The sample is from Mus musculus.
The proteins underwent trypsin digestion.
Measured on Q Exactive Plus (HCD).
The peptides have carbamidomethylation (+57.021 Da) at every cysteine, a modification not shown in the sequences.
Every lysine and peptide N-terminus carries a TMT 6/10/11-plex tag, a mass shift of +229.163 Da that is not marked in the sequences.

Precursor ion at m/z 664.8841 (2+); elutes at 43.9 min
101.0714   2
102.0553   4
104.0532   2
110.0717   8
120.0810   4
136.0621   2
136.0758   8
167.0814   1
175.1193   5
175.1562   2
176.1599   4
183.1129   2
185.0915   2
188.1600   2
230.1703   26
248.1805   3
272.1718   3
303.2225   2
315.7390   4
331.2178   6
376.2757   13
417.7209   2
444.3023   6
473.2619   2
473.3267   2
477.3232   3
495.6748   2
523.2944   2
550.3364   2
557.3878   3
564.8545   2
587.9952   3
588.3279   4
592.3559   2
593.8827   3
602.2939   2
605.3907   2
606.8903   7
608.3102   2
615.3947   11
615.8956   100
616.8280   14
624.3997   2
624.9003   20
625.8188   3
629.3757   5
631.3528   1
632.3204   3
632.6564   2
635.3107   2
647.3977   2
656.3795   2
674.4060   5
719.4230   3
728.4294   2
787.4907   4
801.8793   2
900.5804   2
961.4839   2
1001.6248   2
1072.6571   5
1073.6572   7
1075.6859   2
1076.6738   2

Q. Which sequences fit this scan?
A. TLIS[Phospho]QTK
Confidence: secure

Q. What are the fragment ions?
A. immonium Q = 101.0714, tag ion = 230.1703, a1 = 303.2225, b1 = 331.2178, y1 = 376.2757, b2 = 444.3023, y2 = 477.3232, b3 = 557.3878, parent-H3PO4^2 = 615.8956, y4-H3PO4 = 674.4060, y5-H3PO4 = 787.4907, y6-H3PO4 = 900.5804

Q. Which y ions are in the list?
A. y1 and y2.